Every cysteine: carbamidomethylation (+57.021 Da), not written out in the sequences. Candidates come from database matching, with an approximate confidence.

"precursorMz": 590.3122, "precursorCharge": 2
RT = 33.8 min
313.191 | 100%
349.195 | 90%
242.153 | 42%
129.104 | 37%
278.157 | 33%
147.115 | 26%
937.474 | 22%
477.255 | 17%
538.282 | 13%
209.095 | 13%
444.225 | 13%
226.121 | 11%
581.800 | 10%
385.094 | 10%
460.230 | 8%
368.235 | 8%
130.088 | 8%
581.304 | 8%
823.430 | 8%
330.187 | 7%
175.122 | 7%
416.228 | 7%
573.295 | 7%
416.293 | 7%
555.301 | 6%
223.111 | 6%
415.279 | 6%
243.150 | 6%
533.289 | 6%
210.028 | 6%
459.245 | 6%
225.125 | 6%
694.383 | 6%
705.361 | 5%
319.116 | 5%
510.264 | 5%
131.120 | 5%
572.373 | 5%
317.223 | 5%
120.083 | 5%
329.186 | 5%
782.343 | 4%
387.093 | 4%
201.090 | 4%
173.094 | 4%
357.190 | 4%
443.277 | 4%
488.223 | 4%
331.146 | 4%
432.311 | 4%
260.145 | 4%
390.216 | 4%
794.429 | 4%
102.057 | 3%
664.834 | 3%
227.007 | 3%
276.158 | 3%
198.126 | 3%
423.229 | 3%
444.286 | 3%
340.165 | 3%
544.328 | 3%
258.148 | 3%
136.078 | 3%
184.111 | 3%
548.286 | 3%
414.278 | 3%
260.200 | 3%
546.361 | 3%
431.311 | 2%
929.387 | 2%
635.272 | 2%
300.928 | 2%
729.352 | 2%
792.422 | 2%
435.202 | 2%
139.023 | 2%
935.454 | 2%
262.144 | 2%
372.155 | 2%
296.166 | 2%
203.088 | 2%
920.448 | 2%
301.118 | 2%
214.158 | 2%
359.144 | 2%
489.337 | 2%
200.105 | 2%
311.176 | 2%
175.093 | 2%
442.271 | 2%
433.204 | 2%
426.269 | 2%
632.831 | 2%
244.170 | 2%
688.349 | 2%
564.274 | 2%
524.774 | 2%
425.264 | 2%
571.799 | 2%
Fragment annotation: y1-18 at 129.104, y1 at 147.115, y8 at 937.474, b8-17^2 at 444.225, b2-17 at 226.121, prec-17^2 at 581.800, y8-18^2 at 460.230, y1-17 at 130.088, y5 at 581.304, y7 at 823.430, b2 at 243.150, y9^2 at 533.289, y6 at 694.383, y4 at 510.264, Imm-F at 120.083, b3 at 357.190, Imm-E at 102.057, y2 at 276.158, y3 at 423.229, b3-17 at 340.165, y2-18 at 258.148, y8-17 at 920.448, y5-17 at 564.274, y9-17^2 at 524.774
Candidate: NKNELASFEK
Confidence in the match: 0.99
Modified residues: none | Molecular formula: C51H82N14O18 | Cleavages seen: 9 of 9 | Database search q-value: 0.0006 | Protein: Leucine--tRNA ligase (leuS, A0AAW8RHJ0) | Protein positions: 508-517 | Taxon: Carnobacterium divergens | Neutral mass: 1178.610 Da

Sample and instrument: Conditions of this sample: material: bacterial cells; medium: meat simulation medium; time: exponential growth phase. Cleaved with trypsin. The spectra come from Q Exactive HF-X, and fragmentation was by HCD.